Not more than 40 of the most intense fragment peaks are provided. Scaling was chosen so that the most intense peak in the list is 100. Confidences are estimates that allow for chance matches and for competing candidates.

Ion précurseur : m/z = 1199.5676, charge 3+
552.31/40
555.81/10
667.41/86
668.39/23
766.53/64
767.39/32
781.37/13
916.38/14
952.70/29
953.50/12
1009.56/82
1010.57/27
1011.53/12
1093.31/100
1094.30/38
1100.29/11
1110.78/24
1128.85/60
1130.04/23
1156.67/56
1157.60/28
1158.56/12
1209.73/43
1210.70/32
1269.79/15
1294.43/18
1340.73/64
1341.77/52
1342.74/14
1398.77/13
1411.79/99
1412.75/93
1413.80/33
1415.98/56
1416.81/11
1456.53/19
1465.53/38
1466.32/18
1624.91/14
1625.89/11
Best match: HLAWSWGSNAVMAPSFDNPEELFGWVN[+0.9840]TYLR selected as M+1
Reliability: likely
Alternative assignments: HLAWSWGSNAVMAPSFDN[+0.9840]PEELFGWVN[+0.9840]TYLR, long shot
Precursor neutral mass: 3595.681 Da (M+1 peak)
Fragment annotation for the first candidate: 552.31 -> y4, 667.41 -> y5, 766.53 -> y6, 952.70 -> y7, 1009.56 -> y8, 1156.67 -> y9, 1269.79 -> y10, 1398.77 -> y11, 1624.91 -> y13, 1093.31 -> y18(2+), 1128.85 -> y19(2+), 781.37 -> b6, 555.81 -> b10(2+), 1209.73 -> b11, 1340.73 -> b12, 1411.79 -> b13, 1294.43 -> b23(2+), 1415.98 -> b25(2+), 1465.53 -> b26(2+), 1456.53 -> b26-18(2+), 668.39 -> y5+i, 767.39 -> y6+i, 953.50 -> y7+i, 1010.57 -> y8+i, 1157.60 -> y9+i, 1210.70 -> b11+i, 1341.77 -> b12+i, 1412.75 -> b13+i, 1625.89 -> y13+i

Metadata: Species of origin: Cutibacterium granulosum DSM 20700. The enzyme used for digestion was trypsin. Which instrument and fragmentation? Orbitrap Fusion Lumos and CID. Fragment m/z values are accurate only to about 0.5.